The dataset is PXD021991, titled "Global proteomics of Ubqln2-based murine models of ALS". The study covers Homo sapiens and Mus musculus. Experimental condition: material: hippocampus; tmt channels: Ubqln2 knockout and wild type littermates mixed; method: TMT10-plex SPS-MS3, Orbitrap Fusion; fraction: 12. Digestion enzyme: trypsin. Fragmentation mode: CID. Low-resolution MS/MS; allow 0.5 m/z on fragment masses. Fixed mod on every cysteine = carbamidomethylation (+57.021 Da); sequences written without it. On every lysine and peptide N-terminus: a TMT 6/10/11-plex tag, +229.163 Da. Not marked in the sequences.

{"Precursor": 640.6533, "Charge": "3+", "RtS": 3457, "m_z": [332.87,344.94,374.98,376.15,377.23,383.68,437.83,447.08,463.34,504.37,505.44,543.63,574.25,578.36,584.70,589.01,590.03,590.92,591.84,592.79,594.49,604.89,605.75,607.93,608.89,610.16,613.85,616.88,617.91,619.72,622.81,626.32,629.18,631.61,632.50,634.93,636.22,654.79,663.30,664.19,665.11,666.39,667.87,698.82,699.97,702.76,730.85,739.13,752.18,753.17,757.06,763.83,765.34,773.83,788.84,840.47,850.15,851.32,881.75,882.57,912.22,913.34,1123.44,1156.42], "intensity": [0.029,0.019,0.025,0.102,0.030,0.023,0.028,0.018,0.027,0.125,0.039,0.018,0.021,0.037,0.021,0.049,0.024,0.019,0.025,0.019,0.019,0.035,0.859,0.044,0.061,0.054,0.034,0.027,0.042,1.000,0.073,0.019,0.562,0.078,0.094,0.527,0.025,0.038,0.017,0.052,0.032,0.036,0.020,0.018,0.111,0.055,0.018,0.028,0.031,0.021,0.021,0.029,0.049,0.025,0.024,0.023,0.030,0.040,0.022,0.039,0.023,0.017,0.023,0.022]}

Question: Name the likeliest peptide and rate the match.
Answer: M[+15.9949]VIYCDQTCQK
Confidence in the match: confident, 99%
Lower-ranked matches: n/a

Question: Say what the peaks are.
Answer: 376.15 = y1 | 504.37 = y2 | 505.44 = y2 isotope | 584.70 = y7++ | 619.72 = b8-H2O++ | 629.18 = b8++ | 634.93 = precursor-H2O+++ | 664.19 = y3 | 666.39 = y8++ | 699.97 = b9-H2O++ | 752.18 = b4 | 765.34 = y4 | 912.22 = b5 | 913.34 = b5 isotope